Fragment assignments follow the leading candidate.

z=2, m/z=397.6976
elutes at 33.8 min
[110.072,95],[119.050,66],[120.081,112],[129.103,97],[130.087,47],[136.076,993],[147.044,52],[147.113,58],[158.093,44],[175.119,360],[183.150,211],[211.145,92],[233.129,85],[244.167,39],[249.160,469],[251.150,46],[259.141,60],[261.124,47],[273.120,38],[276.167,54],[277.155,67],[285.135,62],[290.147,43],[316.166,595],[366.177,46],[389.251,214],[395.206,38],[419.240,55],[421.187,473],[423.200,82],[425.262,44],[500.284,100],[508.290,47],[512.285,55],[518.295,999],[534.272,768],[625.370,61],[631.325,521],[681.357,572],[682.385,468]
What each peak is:
175.12  y1
290.15  y2
421.19  y3
534.27  y4
631.33  y5
316.17  y5 2+
261.12  b2
158.09  y1-NH3
273.12  y2-NH3
233.13  a2
183.15  internal PL-CO
211.15  internal PL
136.08  immonium Y
Ranked matches:
#1 YPLMDR (confident, 99%)
Chemical formula: C35H55N9O10S
Precursor mass error: +1.7 ppm
Share of listed intensity explained: 51%
Protein match: Interleukin-17 receptor A (IL17RA, Q96F46)
Position in protein: 523-528
Measured neutral mass: 793.381 Da
Order not fixed by the main ion series: none

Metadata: Source species: Homo sapiens. The proteins underwent trypsin digestion. The experiment used HCD for fragmentation.